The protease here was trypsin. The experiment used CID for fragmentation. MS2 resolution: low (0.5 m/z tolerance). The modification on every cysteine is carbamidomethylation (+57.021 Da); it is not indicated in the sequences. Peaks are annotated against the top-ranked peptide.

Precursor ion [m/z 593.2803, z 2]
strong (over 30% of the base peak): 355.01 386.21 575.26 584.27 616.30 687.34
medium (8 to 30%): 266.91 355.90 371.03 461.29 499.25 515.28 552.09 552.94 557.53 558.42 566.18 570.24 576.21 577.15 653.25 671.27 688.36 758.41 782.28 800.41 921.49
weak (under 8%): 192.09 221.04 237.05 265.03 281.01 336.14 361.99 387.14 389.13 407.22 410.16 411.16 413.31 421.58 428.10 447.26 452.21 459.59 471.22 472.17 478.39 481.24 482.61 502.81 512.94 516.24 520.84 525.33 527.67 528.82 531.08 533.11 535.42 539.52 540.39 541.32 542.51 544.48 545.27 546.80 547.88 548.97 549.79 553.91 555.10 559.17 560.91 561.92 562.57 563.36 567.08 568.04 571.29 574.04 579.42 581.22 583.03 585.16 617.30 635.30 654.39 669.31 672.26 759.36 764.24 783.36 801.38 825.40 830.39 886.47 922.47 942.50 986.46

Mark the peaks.
- a2, 237.05
- y4, 386.21
- y4 M+1, 387.14
- b3-18, 410.16
- b3-18 M+1, 411.16
- y9^2+, 461.29
- a4, 471.22
- b4-18, 481.24
- b4, 499.25
- y5, 515.28
- y5 M+1, 516.24
- b5, 570.24
- b5 M+1, 571.29
- precursor-18^2+, 584.27
- y6, 616.30
- y6 M+1, 617.30
- b6-18, 653.25
- b6-18 M+1, 654.39
- y7-18, 669.31
- b6, 671.27
- b6 M+1, 672.26
- y7, 687.34
- y7 M+1, 688.36
- y8, 758.41
- y8 M+1, 759.36
- b7-18, 782.28
- b7-18 M+1, 783.36
- b7, 800.41
- b7 M+1, 801.38
- y9, 921.49
- y9 M+1, 922.47

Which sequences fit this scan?
YTYAATEPGGR
Probability: 0.99

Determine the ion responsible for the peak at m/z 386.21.
The peak at m/z 386.21 is y4: the last 4 residues (PGGR), charge 1+.

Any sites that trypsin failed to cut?
Missed cleavages: none.

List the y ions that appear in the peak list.
y4, y5, y6, y7, y8 and y9.